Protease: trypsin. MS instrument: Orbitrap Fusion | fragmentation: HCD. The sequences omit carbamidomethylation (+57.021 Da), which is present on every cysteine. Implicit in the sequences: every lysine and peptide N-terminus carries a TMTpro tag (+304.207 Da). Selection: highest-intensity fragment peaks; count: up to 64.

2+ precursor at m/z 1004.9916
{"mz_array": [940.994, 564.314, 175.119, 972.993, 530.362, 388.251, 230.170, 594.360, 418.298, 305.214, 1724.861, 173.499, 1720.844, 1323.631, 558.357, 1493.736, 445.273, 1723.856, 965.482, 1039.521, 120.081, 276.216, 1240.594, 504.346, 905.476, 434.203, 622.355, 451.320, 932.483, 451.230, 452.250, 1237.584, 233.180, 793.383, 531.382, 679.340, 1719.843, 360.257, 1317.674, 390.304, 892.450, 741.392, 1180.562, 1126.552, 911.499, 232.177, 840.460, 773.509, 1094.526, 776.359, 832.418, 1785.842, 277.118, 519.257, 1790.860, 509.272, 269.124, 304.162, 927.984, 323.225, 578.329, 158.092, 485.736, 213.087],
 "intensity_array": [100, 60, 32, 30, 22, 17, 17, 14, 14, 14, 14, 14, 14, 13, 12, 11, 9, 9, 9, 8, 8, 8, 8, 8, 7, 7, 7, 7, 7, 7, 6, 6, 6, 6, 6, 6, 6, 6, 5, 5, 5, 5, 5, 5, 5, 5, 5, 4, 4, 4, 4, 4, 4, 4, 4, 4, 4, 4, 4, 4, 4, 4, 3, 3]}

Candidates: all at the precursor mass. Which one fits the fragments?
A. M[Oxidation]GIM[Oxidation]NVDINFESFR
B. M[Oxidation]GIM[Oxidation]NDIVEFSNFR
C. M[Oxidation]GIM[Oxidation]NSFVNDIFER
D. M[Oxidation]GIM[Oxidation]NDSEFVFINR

Chosen: C (M[Oxidation]GIM[Oxidation]NSFVNDIFER). Looking at matched b and y ions, we get 6 for A, 6 for B, 13 for C and 7 for D.

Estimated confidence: 99%
Marked peaks: immonium F = 120.08; y1-NH3 = 158.09; y1 = 175.12; y2 = 304.16; tag ion = 305.21; y3-NH3 = 434.20; b2-CH4SO = 445.27; y3 = 451.23; b1 = 452.25; b2 = 509.27; b3-CH4SO = 558.36; y4 = 564.31; a3 = 594.36; b3 = 622.36; y5 = 679.34; y6-NH3 = 776.36; y6 = 793.38; y7 = 892.45; p-CH4SO²⁺ = 972.99; y8 = 1039.52; y9 = 1126.55; y10 = 1240.59; y11-CH4SO = 1323.63; y13-CH4SO = 1493.74